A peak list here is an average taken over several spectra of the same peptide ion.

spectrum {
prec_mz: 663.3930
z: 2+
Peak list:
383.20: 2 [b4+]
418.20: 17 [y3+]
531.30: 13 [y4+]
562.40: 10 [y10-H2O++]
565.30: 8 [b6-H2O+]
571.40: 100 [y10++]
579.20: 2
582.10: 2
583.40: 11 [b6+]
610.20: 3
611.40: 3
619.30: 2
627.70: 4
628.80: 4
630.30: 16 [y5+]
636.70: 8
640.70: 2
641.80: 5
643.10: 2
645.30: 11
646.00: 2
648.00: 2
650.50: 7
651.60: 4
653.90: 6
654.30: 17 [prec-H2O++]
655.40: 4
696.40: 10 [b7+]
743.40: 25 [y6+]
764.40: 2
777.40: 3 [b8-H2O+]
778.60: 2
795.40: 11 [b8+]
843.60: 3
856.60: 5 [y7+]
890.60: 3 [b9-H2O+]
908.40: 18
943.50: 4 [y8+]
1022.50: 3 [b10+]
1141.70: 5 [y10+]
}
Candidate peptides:
1) ALPTSIIVINER, 99%
Modified residues: none; Explained intensity: 73%; Backbone bonds with an ion: 8 of 11; Protein: Ribosome biogenesis protein nsa1 (nsa1, O94698); Position in protein: 334-345; Taxon: Schizosaccharomyces pombe; Residues whose order the peaks leave open: A1-L2, P3-T4, E11-R12

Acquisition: Sample from Schizosaccharomyces pombe. The fragmentation method was CID. MS2 resolution: low (0.5 m/z tolerance).